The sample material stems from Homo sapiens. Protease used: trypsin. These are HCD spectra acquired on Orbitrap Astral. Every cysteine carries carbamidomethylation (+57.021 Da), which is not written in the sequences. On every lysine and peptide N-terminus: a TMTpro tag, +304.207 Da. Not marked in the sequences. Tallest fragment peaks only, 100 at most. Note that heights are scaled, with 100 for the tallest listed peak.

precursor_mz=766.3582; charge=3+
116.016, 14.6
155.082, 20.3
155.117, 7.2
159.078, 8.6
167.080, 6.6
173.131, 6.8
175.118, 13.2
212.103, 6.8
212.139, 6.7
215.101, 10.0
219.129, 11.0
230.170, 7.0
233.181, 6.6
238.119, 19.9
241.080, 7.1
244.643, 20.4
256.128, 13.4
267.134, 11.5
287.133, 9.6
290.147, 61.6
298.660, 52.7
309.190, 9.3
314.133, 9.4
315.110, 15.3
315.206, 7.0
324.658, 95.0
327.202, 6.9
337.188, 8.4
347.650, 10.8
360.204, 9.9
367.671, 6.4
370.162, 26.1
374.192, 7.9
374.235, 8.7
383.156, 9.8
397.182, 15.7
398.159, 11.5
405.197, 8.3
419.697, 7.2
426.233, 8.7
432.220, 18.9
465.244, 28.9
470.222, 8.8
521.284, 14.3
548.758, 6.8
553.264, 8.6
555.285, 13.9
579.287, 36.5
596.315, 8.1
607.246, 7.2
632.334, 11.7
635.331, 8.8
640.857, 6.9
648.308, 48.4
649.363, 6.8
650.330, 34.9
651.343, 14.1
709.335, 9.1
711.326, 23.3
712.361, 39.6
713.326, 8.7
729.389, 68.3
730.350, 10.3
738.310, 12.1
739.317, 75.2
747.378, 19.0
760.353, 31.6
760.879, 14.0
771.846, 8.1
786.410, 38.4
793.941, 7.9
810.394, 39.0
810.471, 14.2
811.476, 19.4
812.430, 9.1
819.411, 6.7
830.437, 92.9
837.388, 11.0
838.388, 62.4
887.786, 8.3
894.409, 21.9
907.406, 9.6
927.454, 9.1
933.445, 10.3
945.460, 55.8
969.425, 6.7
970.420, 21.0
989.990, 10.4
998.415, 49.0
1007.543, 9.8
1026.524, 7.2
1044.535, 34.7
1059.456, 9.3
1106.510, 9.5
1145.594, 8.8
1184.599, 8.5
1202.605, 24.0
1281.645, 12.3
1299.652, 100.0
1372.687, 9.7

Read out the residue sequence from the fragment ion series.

The precursor ion (m/z 766.3582, charge 3+) has a neutral mass of 2296.053 Da.

y ladder (C-terminus first), start = water + proton (19.018):
y1 175.118: +156.100 = R
y3 432.220: +257.102 = possibly A + W, or C(+57.02) + P, or E + Q
y5 632.334: +200.114 = possibly L/I + S, or T + V
y6 729.389: +97.055 = P
y7 830.437: +101.048 = T
y8 945.460: +115.023 = D
y9 1044.535: +99.075 = V
y10 1145.594: +101.059 = T
y11 1202.605: +57.011 = G
y12 1299.652: +97.047 = P
Final y -> MH+: 997.41 = a gap that this step does not resolve

b ladder, starting at 1.007 for a proton, read from the N-terminus:
b1 465.244: +464.237 = C(+57.02) with the terminal +304.21
b2 579.287: +114.043 = N
b3 739.317: +160.030 = C(+57.02)
b4 838.388: +99.071 = V
b5 998.415: +160.027 = C(+57.02)

What the steps support is CNCVCPGTVDTP[gap 200.114][gap 257.102]R; they leave the rest open.

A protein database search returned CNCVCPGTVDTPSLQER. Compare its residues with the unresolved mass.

SL accounts for the 200.114 gap (calc. 200.116).
QE accounts for the 257.102 gap (calc. 257.101).
Peptide mass: 2296.057 Da (calculated).

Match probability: 99%
Annotation: 155.082: internal-PG, 159.078: internal-GT, 175.118: y1, 215.101: internal-VD, 238.119: internal-PGT-H2O, 256.128: internal-PGT, 287.133: y2-NH3, 314.133: internal-DTP, 315.110: internal-CPG, 426.233: internal-PSLQ, 432.220: y3, 465.244: b1, 470.222: internal-PGTVD, 579.287: b2, 632.334: y5, 650.330: y12++, 711.326: a3, 712.361: y6-NH3, 729.389: y6, 730.350: y13++, 739.317: b3, 760.353: precursor-H2O+++, 810.394: a4, 812.430: y7-H2O, 830.437: y7, 838.388: b4, 927.454: y8-H2O, 945.460: y8, 970.420: a5, 998.415: b5, 1026.524: y9-H2O, 1044.535: y9, 1145.594: y10, 1184.599: y11-H2O, 1202.605: y11, 1281.645: y12-H2O, 1299.652: y12